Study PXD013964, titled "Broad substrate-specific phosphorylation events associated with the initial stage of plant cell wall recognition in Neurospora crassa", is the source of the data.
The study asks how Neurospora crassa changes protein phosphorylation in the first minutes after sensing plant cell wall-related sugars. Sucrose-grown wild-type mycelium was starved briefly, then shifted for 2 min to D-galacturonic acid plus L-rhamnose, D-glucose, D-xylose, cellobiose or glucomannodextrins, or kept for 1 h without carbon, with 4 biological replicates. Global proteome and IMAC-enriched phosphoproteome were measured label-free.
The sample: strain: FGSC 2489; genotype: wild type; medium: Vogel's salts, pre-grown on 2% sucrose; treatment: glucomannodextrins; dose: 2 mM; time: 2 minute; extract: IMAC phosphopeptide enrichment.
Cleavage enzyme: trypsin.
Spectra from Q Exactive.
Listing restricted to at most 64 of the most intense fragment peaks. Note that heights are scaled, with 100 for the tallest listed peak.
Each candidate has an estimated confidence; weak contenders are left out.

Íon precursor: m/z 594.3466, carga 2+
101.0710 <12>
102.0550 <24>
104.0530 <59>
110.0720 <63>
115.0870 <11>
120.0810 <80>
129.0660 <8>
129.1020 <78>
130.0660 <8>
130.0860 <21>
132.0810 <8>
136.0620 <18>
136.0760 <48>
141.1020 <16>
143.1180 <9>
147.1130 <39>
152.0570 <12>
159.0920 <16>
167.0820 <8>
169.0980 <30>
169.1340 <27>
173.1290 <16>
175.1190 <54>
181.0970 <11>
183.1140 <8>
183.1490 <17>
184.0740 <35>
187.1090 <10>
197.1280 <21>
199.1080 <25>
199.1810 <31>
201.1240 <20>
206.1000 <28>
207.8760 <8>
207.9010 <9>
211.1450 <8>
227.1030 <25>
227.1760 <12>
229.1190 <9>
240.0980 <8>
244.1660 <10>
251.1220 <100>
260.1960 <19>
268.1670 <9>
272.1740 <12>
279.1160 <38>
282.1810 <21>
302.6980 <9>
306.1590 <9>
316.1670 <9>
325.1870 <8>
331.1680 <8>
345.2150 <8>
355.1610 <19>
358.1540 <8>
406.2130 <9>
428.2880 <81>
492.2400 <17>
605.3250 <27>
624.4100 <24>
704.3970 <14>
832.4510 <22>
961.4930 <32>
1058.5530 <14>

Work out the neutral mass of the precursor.
1186.679 Da. Working: subtract the proton mass 1.00728 from the m/z, then multiply by 2.

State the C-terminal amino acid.
K, that is, lysine.

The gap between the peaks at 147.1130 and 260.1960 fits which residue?
The step is 113.0830; leucine or isoleucine (L/I) has residue mass 113.0841 and matches it.

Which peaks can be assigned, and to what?
mz,ion
147.11,y_1 +K
260.20,y_2 +L
428.29,y_4 +PA
624.41,y_6 +PV
279.12,b_2 +MF
129.10,y_1-H2O
130.09,y_1-NH3
251.12,a_2
268.17,internal-VPA
282.18,internal-PAL
104.05,Imm-M
120.08,Imm-F

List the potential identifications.
- MFVSVPVPALK	confident, 99%

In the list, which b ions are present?
b2.

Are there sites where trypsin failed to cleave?
Count: 0.